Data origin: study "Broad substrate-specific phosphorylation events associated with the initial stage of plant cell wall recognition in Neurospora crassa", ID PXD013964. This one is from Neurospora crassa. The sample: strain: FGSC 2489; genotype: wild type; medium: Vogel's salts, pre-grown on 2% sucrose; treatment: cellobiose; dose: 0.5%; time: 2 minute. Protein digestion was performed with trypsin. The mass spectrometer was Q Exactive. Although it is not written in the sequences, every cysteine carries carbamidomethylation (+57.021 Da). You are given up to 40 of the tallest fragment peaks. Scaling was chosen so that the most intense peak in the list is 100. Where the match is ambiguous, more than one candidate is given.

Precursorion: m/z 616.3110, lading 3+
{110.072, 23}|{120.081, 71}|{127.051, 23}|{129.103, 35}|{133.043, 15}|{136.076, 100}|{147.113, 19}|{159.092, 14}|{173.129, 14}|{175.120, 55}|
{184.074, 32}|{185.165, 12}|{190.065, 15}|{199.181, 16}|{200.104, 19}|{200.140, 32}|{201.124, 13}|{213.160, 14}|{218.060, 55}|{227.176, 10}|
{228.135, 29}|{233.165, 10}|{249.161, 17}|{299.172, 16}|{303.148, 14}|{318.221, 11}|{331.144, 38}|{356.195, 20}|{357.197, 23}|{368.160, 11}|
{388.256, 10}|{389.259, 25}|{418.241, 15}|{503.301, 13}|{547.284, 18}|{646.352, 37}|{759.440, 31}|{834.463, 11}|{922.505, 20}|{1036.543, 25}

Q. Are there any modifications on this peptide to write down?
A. No modifications to list.

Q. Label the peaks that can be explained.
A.
120.081  imm F
133.043  a1
136.076  imm Y
175.120  y1
185.165  int. LV-CO
190.065  a2
200.140  int. IN-CO
213.160  int. LV
218.060  b2
228.135  int. IN
303.148  a3
331.144  b3
368.160  int. FGY
418.241  y3
547.284  y4
646.352  y5
759.440  y6
922.505  y7
1036.543  y8

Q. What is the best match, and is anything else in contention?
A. CGIFGYINYLVEKDR [99%]

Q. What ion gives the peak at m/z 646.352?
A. Ion y5 is the peak at m/z 646.352: the last 5 residues (VEKDR), charge 1+.